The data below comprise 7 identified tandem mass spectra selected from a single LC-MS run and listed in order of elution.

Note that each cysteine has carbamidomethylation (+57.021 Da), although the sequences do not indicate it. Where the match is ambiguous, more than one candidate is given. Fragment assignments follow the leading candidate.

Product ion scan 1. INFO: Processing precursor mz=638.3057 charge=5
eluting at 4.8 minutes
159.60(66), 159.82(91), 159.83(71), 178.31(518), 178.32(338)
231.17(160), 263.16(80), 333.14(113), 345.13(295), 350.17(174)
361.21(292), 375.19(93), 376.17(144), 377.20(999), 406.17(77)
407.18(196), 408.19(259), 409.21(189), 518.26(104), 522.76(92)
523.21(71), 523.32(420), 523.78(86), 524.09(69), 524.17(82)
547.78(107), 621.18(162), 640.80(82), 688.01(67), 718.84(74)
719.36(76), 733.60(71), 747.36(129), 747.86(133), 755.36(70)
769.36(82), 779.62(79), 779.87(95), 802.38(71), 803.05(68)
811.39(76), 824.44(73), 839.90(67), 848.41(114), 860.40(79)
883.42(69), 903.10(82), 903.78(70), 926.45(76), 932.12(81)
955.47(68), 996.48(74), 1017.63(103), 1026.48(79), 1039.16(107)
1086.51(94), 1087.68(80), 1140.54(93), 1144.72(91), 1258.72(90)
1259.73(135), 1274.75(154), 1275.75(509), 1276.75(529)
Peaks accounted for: y21³⁺ at 688.01; z11²⁺ at 547.78; z18²⁺ at 848.41; z19²⁺ +R at 926.45; z25³⁺ at 802.38; b12³⁺ at 376.17; c11 at 1086.51; c13²⁺ +GH at 640.80; c15²⁺ +GR at 747.36; c16²⁺ +Q at 811.39; c17²⁺ +G at 839.90; c18²⁺ +S at 883.42; c27³⁺ at 860.40; y16-NH3²⁺ at 755.36; c15²⁺ 13C at 747.86
Putative peptide: GQHGSGSRQSSGHGRQGSGSGQSPSRGRHGSGL, probability 0.90
Matched intensity: 15%
Bonds covered: 11 of 32
Source protein: Hornerin (HRNR, Q86YZ3)
Order not fixed by the main ion series: G1-R8, Q9-S11, G19-Q22, S23-G27, R28-L33

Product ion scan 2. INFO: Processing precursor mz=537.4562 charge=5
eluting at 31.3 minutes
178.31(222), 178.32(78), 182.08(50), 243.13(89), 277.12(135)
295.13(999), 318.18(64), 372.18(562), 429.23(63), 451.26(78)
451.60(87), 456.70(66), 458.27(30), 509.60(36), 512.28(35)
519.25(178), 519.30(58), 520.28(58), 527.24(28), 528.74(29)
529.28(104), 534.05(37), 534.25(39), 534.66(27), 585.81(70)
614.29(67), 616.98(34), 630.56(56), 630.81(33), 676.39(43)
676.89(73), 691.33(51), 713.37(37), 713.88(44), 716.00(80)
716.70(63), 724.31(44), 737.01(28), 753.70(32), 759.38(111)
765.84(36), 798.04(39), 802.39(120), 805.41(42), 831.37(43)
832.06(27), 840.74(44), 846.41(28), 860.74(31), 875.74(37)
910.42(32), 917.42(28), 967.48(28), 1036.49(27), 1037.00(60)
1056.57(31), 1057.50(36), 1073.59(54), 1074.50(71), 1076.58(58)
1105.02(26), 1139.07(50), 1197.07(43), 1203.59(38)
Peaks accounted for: y1 +Y at 182.08; y6 at 724.31; y14²⁺ at 765.84; y16²⁺ +RF at 917.42; z15²⁺ at 831.37; z21³⁺ at 798.04; z23³⁺ +ST at 860.74; b21³⁺ at 753.70; c6 at 614.29; c9²⁺ +RPR at 512.28; c10²⁺ +F at 585.81; c13²⁺ +SPA at 713.37; c14³⁺ +T at 509.60; c21³⁺ at 759.38; c22³⁺ +E at 802.39; parent-NH3⁵⁺ at 534.05; parent-NH3⁵⁺ 13C at 534.25; c13²⁺ 13C at 713.88
Putative peptide: SSTSPHRPRFSPATHPSEGLEENY, probability 0.98
Matched intensity: 18%
Bonds covered: 12 of 23
Source protein: Plasminogen (PLG, P00747)
Residues: 128-151
Order not fixed by the main ion series: S2-T3, S4-H6, R7-P8, S11-A13, H15-E18, G19-E21

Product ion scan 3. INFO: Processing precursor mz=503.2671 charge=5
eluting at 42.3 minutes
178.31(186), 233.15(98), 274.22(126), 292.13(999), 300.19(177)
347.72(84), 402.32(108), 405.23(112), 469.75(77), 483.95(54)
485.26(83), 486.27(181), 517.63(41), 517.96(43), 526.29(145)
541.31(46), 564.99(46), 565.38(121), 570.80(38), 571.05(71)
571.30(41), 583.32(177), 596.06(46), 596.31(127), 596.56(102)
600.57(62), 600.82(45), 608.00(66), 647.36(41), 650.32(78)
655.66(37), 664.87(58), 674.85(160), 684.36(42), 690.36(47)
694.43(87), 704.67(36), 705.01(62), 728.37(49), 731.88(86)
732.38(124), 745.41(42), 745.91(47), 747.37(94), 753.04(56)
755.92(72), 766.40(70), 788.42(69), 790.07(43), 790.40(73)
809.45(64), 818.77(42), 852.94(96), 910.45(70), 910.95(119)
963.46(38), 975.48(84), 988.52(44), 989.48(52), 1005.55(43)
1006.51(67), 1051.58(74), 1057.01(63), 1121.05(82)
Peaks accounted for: y2 +TL at 233.15; y17³⁺ at 655.66; z9 at 963.46; z12²⁺ +KRT at 674.85; z13²⁺ +N at 731.88; z14²⁺ +I at 788.42; z15²⁺ +E at 852.94; z16²⁺ +D at 910.45; z17³⁺ +E at 650.32; z18³⁺ +Y at 704.67; z19³⁺ +K at 747.37; z20³⁺ +K at 790.07; c2 +KK at 274.22; c3 +K at 402.32; c4 +Y at 565.38; c5 +E at 694.43; c5²⁺ at 347.72; c6 +D at 809.45; c6²⁺ at 405.23; c7²⁺ +E at 469.75; c8 +I at 1051.58; c8²⁺ at 526.29; c9²⁺ +N at 583.32; c10²⁺ +K at 647.36; c11³⁺ +R at 483.95; c12³⁺ +T at 517.63; c13³⁺ +A at 541.31; c14³⁺ +A at 564.99; c15³⁺ +E at 608.00; c17³⁺ +ND at 684.36; c19³⁺ +FV at 766.40; c12³⁺ 13C at 517.96; z18³⁺ 13C at 705.01; z13²⁺ 13C at 732.38; z20³⁺ 13C at 790.40; z16²⁺ 13C at 910.95
Putative peptide: KKKYEDEINKRTAAENDFVTL, probability 0.99
Matched intensity: 49%
Bonds covered: 17 of 20
Source protein: Keratin, type II cytoskeletal 2 epidermal (KRT2, P35908)
Residues: 265-285
Order not fixed by the main ion series: N16-D17, F18-V19, T20-L21

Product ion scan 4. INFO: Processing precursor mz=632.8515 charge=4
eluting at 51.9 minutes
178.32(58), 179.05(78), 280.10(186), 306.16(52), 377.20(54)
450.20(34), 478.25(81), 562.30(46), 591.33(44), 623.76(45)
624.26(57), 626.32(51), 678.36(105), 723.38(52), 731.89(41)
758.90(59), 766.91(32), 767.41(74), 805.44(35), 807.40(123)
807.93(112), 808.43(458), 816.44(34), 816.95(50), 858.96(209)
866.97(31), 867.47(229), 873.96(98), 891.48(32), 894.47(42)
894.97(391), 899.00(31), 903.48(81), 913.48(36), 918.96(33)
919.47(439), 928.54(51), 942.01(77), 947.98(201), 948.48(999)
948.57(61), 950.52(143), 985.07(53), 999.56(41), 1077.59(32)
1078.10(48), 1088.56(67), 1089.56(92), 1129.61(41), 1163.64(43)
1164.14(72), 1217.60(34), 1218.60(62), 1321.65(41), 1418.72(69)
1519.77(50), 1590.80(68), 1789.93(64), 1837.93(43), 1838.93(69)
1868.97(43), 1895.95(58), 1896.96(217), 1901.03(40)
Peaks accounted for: y18²⁺ at 985.07; z22²⁺ at 1163.64; c18²⁺ at 928.54; c22²⁺ at 1129.61; c23³⁺ +R at 805.44; z22²⁺ 13C at 1164.14
Putative peptide: SVTANSKIVVVTAGVRQQEGESRL, probability 0.90
Matched intensity: 5%
Bonds covered: 5 of 23
Source protein: L-lactate dehydrogenase B chain (LDHB, P07195)
Residues: 85-108
Order not fixed by the main ion series: S1-V2, T3-S6, K7-Q18, E19-S22

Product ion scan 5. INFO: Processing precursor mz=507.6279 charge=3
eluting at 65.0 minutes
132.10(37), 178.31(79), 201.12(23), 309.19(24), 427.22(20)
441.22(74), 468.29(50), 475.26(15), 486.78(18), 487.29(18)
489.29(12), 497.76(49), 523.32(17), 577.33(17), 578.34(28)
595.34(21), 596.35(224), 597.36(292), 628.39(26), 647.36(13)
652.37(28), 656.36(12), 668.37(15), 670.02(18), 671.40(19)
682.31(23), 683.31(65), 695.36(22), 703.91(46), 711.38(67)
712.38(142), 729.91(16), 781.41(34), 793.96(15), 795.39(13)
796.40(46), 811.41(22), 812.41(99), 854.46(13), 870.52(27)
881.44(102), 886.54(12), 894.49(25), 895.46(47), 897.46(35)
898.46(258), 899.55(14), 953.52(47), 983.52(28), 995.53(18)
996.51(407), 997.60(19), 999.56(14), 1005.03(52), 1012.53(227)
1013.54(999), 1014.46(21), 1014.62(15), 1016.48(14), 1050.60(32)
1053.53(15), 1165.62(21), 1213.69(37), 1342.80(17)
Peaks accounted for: y1 +L at 132.10; y7 at 886.54; z5 at 628.39; z7 +EL at 870.52; z8 +E at 999.56; z10 +TI at 1213.69; z11²⁺ +K at 671.40; c2 +YK at 309.19; c4 +TI at 523.32; c5 +E at 652.37; c6 +E at 781.41; c7 +L at 894.49; c8 +R at 1050.60; c9 +D at 1165.62; c10²⁺ +K at 647.36; c11²⁺ +I at 703.91; z11+H at 1342.80
Putative peptide: YKTIEELRDKIL, probability 0.90
Matched intensity: 10%
Bonds covered: 10 of 11
Source protein: Keratin, type I cytoskeletal 13 (KRT13, P13646)
Residues: 156-167
Order not fixed by the main ion series: T3-I4

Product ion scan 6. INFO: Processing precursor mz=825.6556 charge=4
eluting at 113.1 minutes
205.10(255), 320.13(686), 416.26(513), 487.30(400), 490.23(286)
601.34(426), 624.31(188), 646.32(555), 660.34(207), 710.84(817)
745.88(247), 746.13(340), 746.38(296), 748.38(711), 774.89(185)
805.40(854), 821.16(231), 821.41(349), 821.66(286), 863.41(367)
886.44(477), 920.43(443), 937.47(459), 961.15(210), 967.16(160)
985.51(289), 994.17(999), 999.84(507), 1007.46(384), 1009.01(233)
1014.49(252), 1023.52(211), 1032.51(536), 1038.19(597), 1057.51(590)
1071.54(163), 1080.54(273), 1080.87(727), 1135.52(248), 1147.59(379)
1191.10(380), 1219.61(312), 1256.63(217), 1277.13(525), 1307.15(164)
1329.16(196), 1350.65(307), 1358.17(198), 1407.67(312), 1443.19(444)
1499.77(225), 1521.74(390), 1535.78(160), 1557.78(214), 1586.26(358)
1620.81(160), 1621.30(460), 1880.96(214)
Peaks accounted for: y1 +W at 205.10; y2 +D at 320.13; y4 +AV at 490.23; y6 +GL at 660.34; y8 +PE at 886.44; y9 +V at 985.51; y12 +GVD at 1256.63; z17 at 1880.96; z20²⁺ +QRE at 1147.59; z21²⁺ +S at 1191.10; z22²⁺ +G at 1219.61; z23²⁺ +D at 1277.13; z24²⁺ +M[Oxidation] at 1350.65; z25²⁺ +N at 1407.67; z26²⁺ +A at 1443.19; z27³⁺ +R at 1014.49; z28³⁺ +E at 1057.51; b21³⁺ at 805.40; b25³⁺ at 937.47; b26³⁺ +A at 961.15; b27³⁺ +V at 994.17; b28³⁺ +D at 1032.51; c3 +IER at 416.26; c4 +A at 487.30; c5 +N at 601.34; c6 +M[Oxidation] at 748.38; c7 +D at 863.41; c8 +G at 920.43; c9 +S at 1007.46; c10 +Q at 1135.52; c11²⁺ +R at 646.32; c12²⁺ +E at 710.84; c23²⁺ at 1329.16; c27³⁺ at 999.84; c28³⁺ +D at 1038.19; parent-H2O⁴⁺ at 821.16; parent-NH3⁴⁺ at 821.41; parent-NH3⁴⁺ 13C at 821.66
Putative peptide: IERANM[Oxidation]DGSQRERLIEEGVDVPEGLAVDW, probability 0.99
Matched intensity: 75%
Bonds covered: 20 of 28
Source protein: Pro-epidermal growth factor (EGF, P01133)
Residues: 536-564
Order not fixed by the main ion series: R13-E17, G18-D20, P22-E23, G24-L25

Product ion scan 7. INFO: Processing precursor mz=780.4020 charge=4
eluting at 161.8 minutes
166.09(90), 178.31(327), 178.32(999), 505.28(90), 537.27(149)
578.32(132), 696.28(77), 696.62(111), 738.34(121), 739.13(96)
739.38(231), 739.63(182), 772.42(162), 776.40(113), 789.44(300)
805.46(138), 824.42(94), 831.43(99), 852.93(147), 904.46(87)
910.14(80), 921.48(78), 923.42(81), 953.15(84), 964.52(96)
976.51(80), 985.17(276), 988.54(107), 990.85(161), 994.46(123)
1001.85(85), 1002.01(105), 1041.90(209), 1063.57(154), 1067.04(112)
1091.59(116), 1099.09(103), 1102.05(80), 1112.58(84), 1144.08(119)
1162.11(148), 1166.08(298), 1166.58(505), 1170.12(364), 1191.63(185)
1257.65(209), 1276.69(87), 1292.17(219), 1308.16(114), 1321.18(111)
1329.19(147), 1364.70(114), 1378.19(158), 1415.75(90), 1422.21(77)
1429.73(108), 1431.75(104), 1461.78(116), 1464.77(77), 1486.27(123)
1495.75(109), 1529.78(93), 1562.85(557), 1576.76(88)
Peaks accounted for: y1 +F at 166.09; y5 at 578.32; y7 +RA at 805.46; y13 at 1431.75; y28²⁺ at 1429.73; z4 at 505.28; z7 +RAG at 789.44; z9 +AQ at 988.54; z13 at 1415.75; z14²⁺ +K at 772.42; z18²⁺ at 964.52; z20²⁺ +TP at 1063.57; z21²⁺ +A at 1099.09; z23²⁺ +QG at 1191.63; z25²⁺ +NS at 1292.17; z27²⁺ +DG at 1378.19; b27³⁺ at 904.46; b29³⁺ +EI at 985.17; c5 at 537.27; c7 +NS at 738.34; c9 +QG at 923.42; c10 +A at 994.46; c16 at 1576.76; c17²⁺ +K at 852.93; c20²⁺ +AVQ at 1002.01; c22²⁺ +EA at 1102.05; c23²⁺ +Q at 1166.08; c26²⁺ +RAG at 1308.16; c27²⁺ +I at 1364.70; c27³⁺ at 910.14; c28³⁺ +E at 953.15; c29³⁺ +I at 990.85; c23²⁺ 13C at 1166.58
Putative peptide: LFSDGNSQGATPAAIEKAVQEAQRAGIEIF, probability 0.99
Matched intensity: 47%
Bonds covered: 18 of 29
Source protein: Collagen alpha-1(VI) chain (COL6A1, P12109)
Residues: 941-970
Order not fixed by the main ion series: L1-F2, D4-G5, N6-S7, Q8-G9, T11-P12, A13-E16, A18-Q20, R24-A25

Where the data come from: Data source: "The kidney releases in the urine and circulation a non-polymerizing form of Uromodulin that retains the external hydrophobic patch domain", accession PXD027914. Sample source (organism): Homo sapiens. The sample: method: Orbitrap Fusion Lumos, chymotrypsin digest, EThcD. Peptides were generated by digestion with chymotrypsin. Fragmentation | EThcD.